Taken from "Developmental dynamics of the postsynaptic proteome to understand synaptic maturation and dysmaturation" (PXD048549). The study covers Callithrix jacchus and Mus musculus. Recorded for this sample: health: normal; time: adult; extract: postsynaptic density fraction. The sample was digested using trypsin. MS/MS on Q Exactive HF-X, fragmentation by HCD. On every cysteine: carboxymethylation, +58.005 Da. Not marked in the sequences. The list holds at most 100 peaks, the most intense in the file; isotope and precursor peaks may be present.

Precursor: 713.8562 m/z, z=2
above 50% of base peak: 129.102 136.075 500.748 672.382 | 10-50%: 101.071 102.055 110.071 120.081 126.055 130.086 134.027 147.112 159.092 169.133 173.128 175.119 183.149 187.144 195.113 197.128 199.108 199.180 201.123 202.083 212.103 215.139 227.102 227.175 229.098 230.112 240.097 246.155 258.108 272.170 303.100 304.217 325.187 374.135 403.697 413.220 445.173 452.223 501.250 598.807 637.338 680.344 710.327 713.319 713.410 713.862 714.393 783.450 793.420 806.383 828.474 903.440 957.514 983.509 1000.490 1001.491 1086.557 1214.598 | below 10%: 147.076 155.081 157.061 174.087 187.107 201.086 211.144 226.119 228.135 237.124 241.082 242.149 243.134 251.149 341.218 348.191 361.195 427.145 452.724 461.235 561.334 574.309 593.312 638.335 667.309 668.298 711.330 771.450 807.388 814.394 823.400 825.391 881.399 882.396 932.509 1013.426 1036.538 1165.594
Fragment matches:
102.055	E immonium
136.075	Y immonium
173.128	a2
175.119	y1
201.123	b2
272.170	y2
403.697	y6^2+
452.223	y7^2+
452.724	y7^2+ isotope
500.748	y8^2+
501.250	y8^2+ isotope
806.383	y6
807.388	y6 isotope
903.440	y7
1000.490	y8
1001.491	y8 isotope
Hits:
1) SIPEPPPLCYPR: 50%
2) SIPEPPPICYPR: 50%
Leucine and isoleucine cannot be told apart here.